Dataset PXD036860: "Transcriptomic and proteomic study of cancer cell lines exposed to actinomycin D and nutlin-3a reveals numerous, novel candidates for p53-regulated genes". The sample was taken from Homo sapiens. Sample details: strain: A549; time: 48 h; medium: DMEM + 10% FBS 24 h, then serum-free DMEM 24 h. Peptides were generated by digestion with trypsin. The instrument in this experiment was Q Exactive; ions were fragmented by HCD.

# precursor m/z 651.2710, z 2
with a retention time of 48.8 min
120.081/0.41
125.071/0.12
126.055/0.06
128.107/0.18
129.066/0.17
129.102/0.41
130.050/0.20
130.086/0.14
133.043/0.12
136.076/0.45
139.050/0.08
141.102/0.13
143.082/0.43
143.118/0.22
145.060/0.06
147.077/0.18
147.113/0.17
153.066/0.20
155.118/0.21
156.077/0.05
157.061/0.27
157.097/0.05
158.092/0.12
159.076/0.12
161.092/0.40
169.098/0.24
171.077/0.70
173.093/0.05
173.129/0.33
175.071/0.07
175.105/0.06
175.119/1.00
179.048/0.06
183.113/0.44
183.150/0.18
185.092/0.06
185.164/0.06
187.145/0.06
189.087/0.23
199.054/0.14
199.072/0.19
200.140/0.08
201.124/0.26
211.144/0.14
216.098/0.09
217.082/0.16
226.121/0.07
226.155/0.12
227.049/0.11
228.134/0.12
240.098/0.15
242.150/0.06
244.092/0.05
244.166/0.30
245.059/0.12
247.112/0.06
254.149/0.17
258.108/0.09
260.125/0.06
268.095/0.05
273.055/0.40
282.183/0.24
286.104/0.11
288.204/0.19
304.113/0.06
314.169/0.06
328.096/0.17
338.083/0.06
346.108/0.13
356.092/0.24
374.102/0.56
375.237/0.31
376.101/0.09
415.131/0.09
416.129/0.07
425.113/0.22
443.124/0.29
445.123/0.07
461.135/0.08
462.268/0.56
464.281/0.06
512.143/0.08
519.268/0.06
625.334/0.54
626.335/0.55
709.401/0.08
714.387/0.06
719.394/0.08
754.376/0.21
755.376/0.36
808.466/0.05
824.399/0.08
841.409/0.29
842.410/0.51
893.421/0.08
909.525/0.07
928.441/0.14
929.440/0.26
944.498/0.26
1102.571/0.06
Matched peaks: 175.119: y1 +R, 288.204: y2 +L, 375.237: y3 +S, 462.268: y4 +S, 625.334: y5 +Y, 754.376: y6 +E, 841.409: y7 +S, 928.441: y8 +S, 273.055: b2 +C[Pyro-carbamidomethyl]E, 374.102: b3 +T, 461.135: b4 +S, 158.092: y1-NH3, 356.092: b3-H2O, 443.124: b4-H2O, 245.059: a2, 346.108: a3, 286.104: internal-SSE-H2O, 304.113: internal-SSE, 136.076: imm(Y)
Proposed sequence: C[Pyro-carbamidomethyl]ETSSEYSSLR, probability 0.75; anything else, probability 0.25